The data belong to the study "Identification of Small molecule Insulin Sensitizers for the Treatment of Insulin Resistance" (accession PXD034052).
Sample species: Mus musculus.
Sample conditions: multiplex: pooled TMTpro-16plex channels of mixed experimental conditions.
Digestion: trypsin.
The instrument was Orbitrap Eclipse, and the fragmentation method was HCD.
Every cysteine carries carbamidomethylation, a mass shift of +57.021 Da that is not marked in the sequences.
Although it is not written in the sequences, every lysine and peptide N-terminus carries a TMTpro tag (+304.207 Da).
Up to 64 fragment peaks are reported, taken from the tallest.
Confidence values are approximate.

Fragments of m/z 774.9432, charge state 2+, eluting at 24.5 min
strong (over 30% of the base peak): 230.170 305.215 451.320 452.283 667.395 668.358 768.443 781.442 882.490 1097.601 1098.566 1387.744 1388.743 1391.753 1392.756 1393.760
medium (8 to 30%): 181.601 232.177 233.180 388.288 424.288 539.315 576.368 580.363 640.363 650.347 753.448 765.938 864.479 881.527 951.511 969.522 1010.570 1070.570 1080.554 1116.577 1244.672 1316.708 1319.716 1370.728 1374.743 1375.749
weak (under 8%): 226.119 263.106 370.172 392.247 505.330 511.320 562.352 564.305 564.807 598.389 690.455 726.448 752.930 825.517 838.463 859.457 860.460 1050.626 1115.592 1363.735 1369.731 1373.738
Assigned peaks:
- intact tag, 305.215
- a1, 424.288
- y1, 451.320
- b1, 452.283
- a2, 511.320
- b2, 539.315
- y2-H2O, 562.352
- y2, 580.363
- a3, 640.363
- b3-H2O, 650.347
- y3, 667.395
- b3, 668.358
- a4, 753.448
- precursor-H2O^2+, 765.938
- y4, 768.443
- b4, 781.442
- b5-H2O, 864.479
- y5, 881.527
- b5, 882.490
- b6-H2O, 951.511
- b6, 969.522
- y6, 1010.570
- a7, 1070.570
- b7-H2O, 1080.554
- y7, 1097.601
- b7, 1098.566
Possible identities:
1. FSELTSEK (confidence 0.99)
Theoretical neutral mass: 1547.8692 Da
Error: +1.7 ppm
Share of listed intensity explained: 52%
Backbone bonds with an ion: 7 of 7
Source protein: T-complex protein 1 subunit epsilon (Cct5, P80316)
Species: Mus musculus
Precursor neutral mass: 1547.872 Da